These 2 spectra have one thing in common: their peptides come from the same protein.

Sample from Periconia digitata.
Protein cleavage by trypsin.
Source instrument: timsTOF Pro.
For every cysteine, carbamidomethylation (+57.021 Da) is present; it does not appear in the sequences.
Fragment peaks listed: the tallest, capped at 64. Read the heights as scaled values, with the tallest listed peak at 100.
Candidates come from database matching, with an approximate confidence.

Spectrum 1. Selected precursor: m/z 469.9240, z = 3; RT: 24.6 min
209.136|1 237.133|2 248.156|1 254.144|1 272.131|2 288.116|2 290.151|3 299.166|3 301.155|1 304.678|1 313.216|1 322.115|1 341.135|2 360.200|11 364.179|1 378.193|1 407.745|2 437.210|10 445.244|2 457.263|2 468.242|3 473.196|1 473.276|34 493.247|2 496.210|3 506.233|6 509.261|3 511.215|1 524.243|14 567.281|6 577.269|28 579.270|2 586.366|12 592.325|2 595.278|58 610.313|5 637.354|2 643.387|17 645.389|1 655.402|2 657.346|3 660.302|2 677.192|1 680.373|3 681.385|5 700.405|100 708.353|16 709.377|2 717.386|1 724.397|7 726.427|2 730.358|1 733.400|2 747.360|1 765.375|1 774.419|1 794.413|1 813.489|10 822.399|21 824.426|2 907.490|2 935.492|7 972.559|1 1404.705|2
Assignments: 700.405 is y7+ | 595.278 is b6+ | 473.276 is y4+ | 577.269 is b6-H2O+ | 822.399 is b9+ | 643.387 is y6+ | 708.353 is b7+ | 524.243 is b5+ | 586.366 is y5+ | 360.200 is y3+ | 437.210 is b4+ | 813.489 is y8+ | 935.492 is b10+ | 506.233 is b5-H2O+ | 567.281 is a6+ | 468.242 is b10++ | 237.133 is b2+ | 272.131 is y2-NH3+ | 907.490 is a10+ | 288.116 is AES internal | 209.136 is a2+ | 747.360 is b8-H2O+ | 765.375 is b8+ | 794.413 is a9+
Sequence: HVAESAIGGLLANR [99%]

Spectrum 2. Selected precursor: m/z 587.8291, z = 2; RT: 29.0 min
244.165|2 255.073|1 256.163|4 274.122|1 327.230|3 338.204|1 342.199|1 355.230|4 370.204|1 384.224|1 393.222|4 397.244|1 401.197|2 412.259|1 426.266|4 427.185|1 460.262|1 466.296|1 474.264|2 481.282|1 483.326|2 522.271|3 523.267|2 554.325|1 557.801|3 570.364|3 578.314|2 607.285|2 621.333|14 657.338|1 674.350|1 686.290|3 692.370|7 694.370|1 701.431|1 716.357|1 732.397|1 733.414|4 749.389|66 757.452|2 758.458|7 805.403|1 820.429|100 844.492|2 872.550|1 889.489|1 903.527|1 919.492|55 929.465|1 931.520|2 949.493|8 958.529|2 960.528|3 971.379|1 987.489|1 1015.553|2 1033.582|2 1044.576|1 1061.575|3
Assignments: 820.429 is y8+ | 749.389 is y7+ | 919.492 is y9+ | 621.333 is y5+ | 692.370 is y6+ | 355.230 is b4+ | 426.266 is b5+ | 393.222 is y3+ | 256.163 is b3+ | 522.271 is y4+ | 1015.553 is y10-NH3+ | 554.325 is b7+ | 674.350 is y6-H2O+
Sequence: AAIVAGAVEAFR [99%]

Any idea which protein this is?
Mitochondrial glycine transporter (PDIGIT_LOCUS828, A0A9W4XGL9).

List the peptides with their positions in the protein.
AAIVAGAVEAFR (675-686), HVAESAIGGLLANR (727-740).

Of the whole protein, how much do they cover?
Covered: 26 of 1057 residues = 2%.